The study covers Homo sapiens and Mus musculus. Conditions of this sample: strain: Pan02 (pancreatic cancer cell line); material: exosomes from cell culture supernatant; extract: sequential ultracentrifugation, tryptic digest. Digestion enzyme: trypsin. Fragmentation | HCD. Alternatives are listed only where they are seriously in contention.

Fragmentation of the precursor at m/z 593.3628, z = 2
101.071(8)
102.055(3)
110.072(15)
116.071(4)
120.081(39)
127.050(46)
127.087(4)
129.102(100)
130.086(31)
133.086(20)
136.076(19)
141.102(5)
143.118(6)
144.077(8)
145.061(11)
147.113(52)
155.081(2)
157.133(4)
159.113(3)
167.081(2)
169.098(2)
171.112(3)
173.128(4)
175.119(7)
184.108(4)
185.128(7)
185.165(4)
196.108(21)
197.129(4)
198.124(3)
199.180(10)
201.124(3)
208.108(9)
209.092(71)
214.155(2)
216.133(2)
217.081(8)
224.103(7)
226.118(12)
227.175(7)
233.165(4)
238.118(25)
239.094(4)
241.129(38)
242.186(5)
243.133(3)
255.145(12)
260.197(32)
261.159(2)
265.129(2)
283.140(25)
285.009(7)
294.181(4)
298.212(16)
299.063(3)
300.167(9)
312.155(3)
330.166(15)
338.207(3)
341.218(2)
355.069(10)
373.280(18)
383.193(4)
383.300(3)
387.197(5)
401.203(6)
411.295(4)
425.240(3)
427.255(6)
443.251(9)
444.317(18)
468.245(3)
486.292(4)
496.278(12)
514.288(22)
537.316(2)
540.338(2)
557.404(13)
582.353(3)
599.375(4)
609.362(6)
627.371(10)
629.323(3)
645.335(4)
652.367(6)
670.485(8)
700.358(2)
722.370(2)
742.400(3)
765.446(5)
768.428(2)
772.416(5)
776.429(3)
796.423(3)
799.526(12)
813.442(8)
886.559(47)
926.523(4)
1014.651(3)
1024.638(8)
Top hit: (+57.02)-NKSEILALLK (60%); NK(+57.02)SEILALLK (25%); something unlisted (15%)
Matched peaks for the first candidate: 129.102 (y1-H2O), 147.113 (y1), 886.559 (y8), 260.197 (y2), 130.086 (y1-NH3), 283.140 (b2-NH3), 373.280 (y3), 444.317 (y4), 298.212 (int(ILA)), 330.166 (int(SEI)), 557.404 (y5), 799.526 (y7), 300.167 (b2), 443.251 (int(SEIL)), 144.077 (a1), 813.442 (b7), 670.485 (y6), 427.255 (int(EILA)), 242.186 (y2-H2O), 387.197 (b3), 411.295 (int(ILAL)), 926.523 (b8), 796.423 (b7-NH3), 102.055 (imm(E)), 629.323 (b5), 742.400 (b6), 312.155 (int(SEI-H2O)), 1014.651 (y9)